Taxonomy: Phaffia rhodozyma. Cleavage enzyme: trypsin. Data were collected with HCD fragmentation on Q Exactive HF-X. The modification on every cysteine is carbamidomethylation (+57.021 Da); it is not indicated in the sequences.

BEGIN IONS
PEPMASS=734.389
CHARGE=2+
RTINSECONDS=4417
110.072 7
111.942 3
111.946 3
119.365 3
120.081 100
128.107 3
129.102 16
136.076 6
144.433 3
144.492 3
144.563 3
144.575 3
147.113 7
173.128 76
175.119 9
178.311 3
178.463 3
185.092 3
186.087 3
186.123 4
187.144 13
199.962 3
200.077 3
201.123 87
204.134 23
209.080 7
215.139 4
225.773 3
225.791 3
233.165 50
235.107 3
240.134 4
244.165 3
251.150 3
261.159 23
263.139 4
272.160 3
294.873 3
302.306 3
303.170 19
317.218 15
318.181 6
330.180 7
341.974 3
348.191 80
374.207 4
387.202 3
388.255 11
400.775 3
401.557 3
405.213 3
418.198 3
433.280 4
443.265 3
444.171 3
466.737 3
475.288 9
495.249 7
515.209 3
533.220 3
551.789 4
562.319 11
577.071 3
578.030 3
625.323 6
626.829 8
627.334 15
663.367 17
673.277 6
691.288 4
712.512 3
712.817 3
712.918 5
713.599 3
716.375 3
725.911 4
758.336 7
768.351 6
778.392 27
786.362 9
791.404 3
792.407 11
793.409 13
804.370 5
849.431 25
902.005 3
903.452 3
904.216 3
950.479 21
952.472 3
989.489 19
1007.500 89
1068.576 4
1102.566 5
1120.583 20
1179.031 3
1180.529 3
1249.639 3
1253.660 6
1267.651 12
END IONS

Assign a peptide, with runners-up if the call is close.
SIFLGTADTSSALGK (0.99)

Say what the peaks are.
120.081: immonium F
129.102: y1-H2O+
147.113: y1+
173.128: a2+
186.123: y2-H2O+
201.123: b2+
204.134: y2+
233.165: int. IF-CO
261.159: int. IF
272.160: int. LGT
317.218: y3+
318.181: int. FLG
330.180: b3-H2O+
348.191: b3+
388.255: y4+
443.265: b4-H2O+
466.737: y10-H2O++
475.288: y5+
495.249: y11-H2O++
551.789: y12-H2O++
562.319: y6+
625.323: y13-H2O++
663.367: y7+
778.392: y8+
849.431: y9+
950.479: y10+
989.489: y11-H2O+
1007.500: y11+
1102.566: y12-H2O+
1120.583: y12+
1249.639: y13-H2O+
1267.651: y13+

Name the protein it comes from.
Alanine--tRNA ligase (ALA1, A0A0F7SI79), residues 64 to 78.

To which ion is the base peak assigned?
mz=120.081; ion=immonium F; description=the immonium ion of phenylalanine

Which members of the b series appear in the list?
b2 and b3.

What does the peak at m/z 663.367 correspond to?
Ion: y7+. m/z: 663.367. Corresponds to the last 7 residues (TSSALGK), charge 1+.